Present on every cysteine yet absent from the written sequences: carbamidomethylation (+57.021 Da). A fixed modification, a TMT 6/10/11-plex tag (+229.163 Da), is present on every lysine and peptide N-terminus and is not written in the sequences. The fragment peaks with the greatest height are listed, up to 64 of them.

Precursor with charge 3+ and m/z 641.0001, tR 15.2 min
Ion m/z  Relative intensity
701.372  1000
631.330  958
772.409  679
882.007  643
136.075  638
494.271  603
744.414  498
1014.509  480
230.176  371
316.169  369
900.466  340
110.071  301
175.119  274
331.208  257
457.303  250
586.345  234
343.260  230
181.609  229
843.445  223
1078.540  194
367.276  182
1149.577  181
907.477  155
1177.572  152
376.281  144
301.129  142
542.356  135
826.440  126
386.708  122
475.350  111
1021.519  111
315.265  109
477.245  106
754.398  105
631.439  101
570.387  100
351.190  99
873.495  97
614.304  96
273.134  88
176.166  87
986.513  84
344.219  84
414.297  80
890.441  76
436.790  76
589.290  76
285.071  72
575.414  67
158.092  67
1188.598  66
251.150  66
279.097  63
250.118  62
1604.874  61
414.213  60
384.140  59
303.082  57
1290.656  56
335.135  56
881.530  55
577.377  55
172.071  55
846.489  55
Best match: INEDAAGNYIHYGVR
P(correct): 99%
Calculated mass: 1919.9693 Da | Error: +4.8 ppm | Bond coverage: 13 of 14 | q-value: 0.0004 | Source protein: Transketolase 1 (tktA, P27302) | Order not fixed by the main ion series: G13-V14
Peak identities:
110.071 Imm-H
136.075 Imm-Y
158.092 y1-NH3
172.071 internal-GN
175.119 y1
251.150 internal-IH
273.134 internal-HY-CO
301.129 internal-HY
315.265 a1
316.169 y5++
331.208 y3
335.135 internal-GNY
343.260 b1
414.213 internal-YIH
457.303 b2
477.245 y4-NH3
494.271 y4
586.345 b3
614.304 y5-NH3
631.330 y5
701.372 b4
744.414 y6
754.398 b5-H2O
772.409 b5
843.445 b6
890.441 y7-NH3
900.466 b7
907.477 y7
986.513 a8
1014.509 b8
1021.519 y8
1078.540 y9
1149.577 y10
1177.572 b9
1290.656 b10

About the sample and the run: The sample was sourced from Escherichia coli. Digestion enzyme: trypsin. The mass spectrometer used was Orbitrap Fusion, with HCD as the fragmentation method.